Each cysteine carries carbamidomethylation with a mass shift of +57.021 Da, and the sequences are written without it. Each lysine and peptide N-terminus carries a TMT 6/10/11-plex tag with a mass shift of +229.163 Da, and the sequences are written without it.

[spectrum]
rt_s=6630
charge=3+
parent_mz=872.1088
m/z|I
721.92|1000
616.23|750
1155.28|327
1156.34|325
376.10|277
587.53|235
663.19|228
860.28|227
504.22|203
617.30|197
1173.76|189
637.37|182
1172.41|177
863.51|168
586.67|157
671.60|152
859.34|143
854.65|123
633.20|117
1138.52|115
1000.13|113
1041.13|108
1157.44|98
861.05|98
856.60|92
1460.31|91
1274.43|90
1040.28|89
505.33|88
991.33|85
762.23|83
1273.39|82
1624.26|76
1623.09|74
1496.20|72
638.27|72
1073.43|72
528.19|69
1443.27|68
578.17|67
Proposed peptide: SLSVPTDSGVTSVDYDEEQK 99%
Elemental formula: C106[13C]8H182N24[15N]2O43; Explained intensity: 64%; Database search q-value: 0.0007; Source protein: NHS-like protein 2 (Nhsl2, B1AXH1); Location: 497-516
Fragment annotation: 376.10 (y1); 504.22 (y2); 633.20 (y3); 762.23 (y4); 1040.28 (y6); 1155.28 (y7); 721.92 (y10(2+)); 1000.13 (y16(2+)); 616.23 (b4); 1073.43 (b9); 1172.41 (b10); 586.67 (b10(2+)); 1273.39 (b11); 637.37 (b11(2+)); 859.34 (y5-H2O); 671.60 (b12-H2O(2+) or y9(2+)); 860.28 (y5-NH3 or b15-H2O(2+)); 505.33 (y2+i); 617.30 (b4+i)

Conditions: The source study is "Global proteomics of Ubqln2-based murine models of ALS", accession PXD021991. Species listed for the study: Homo sapiens and Mus musculus. Sample conditions: material: hippocampus; tmt channels: Ubqln2 knockout and wild type littermates mixed; method: TMT10-plex SPS-MS3, Orbitrap Fusion; fraction: 9. Cleaved with trypsin. The technique used to fragment the peptides was CID. MS2 resolution: low (0.5 m/z tolerance).